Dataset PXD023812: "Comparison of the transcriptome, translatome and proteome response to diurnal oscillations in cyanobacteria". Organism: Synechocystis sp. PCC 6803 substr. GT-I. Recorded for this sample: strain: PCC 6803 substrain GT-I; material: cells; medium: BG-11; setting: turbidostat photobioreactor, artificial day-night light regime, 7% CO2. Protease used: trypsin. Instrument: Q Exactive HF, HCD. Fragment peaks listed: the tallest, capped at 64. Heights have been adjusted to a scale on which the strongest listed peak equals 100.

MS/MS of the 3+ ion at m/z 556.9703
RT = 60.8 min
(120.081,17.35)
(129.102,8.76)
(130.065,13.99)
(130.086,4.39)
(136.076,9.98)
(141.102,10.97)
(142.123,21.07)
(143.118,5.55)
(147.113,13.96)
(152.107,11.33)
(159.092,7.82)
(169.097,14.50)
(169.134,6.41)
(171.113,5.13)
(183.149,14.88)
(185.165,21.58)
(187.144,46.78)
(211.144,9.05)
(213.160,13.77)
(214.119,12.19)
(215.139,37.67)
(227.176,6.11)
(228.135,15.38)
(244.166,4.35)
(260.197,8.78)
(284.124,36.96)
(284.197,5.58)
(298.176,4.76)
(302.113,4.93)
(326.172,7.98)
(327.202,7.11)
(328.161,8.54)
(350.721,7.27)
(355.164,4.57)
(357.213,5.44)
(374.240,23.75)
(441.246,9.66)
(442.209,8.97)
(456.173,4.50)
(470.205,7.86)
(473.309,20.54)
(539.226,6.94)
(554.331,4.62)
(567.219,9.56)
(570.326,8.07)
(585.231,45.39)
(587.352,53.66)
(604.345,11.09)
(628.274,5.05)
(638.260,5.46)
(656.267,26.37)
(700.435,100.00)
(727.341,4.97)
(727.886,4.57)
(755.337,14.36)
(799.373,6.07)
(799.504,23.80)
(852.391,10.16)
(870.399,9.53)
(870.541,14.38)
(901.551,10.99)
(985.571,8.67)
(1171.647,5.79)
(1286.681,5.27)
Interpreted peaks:
147.113  y1+ +K
260.197  y2+ +L
374.240  y3+ +N
473.309  y4+ +V
587.352  y5+ +N
700.435  y6+ +L
350.721  y6++
799.504  y7+ +V
870.541  y8+ +A
985.571  y9+ +D
1171.647  y10+ +W
1286.681  y11+ +D
727.886  y13++ +PA
215.139  b2+ +LT
870.399  b8+
129.102  y1-H2O+
130.086  y1-NH3+
357.213  y3-NH3+
570.326  y5-NH3+
852.391  b8-H2O+
187.144  a2+
284.197  a3+
141.102  PA-CO internal
143.118  AV-CO internal
169.097  PA internal
171.113  AV internal
185.165  VL-CO internal
213.160  VL internal
214.119  NV internal
228.135  LN internal
284.124  PAD internal
302.113  DW internal
327.202  VLN internal
328.161  NVN internal
441.246  LNVN internal
470.205  PADW internal
585.231  PADWD internal
656.267  PADWDA internal
159.092  Imm-W
Candidate: LTPADWDAVLNVNLK
How sure: 0.99
Next best: none close
Bonds covered: 12 of 14; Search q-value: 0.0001; Organism: Synechocystis sp.; Precursor neutral mass: 1667.889 Da; Residues whose order the peaks leave open: L1-T2, P3-A4